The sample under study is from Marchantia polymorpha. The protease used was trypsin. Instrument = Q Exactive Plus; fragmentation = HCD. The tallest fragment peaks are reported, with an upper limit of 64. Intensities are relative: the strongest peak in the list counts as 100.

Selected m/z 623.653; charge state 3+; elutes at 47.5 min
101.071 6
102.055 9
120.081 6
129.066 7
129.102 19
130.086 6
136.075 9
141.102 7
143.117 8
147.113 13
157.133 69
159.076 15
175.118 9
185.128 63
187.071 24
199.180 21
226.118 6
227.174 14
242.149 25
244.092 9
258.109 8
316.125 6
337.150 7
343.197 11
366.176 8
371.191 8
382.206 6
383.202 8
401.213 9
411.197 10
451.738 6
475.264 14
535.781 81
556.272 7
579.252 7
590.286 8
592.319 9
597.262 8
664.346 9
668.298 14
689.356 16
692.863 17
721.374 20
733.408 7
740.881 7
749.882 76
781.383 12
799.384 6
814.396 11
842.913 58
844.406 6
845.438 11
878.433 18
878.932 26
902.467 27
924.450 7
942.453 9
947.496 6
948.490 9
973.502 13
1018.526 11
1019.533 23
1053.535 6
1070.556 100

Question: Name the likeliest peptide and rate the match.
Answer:
1) LAGEGGGGSLPAGGVVDRGDK [0.99]

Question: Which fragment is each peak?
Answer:
147.113,y1
475.264,y4
590.286,y5
689.356,y6
845.438,y8
902.467,y9
451.738,y9++
973.502,y10
1070.556,y11
535.781,y11++
592.319,y12++
664.346,y14++
692.863,y15++
721.374,y16++
749.882,y17++
814.396,y18++
842.913,y19++
878.433,y20++
185.128,b2
242.149,b3
371.191,b4
799.384,b10
129.102,y1-H2O
130.086,y1-NH3
1053.535,y11-NH3
740.881,y17-H2O++
668.298,b9-H2O
781.383,b10-H2O
157.133,a2
343.197,a4
101.071,internal-AG-CO
129.066,internal-AG
159.076,internal-GE-CO
187.071,internal-GE
226.118,internal-PAG
244.092,internal-GEG
258.109,internal-AGE
382.206,internal-PAGGV
102.055,immonium E
878.932,y20++ isotope

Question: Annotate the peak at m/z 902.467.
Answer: The ion y9 accounts for m/z 902.467: the last 9 residues (GGVVDRGDK), charge 1+.

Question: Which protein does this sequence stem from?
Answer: Uncharacterized protein (AXG93_1335s1110, A0A176W683), residues 211 to 231.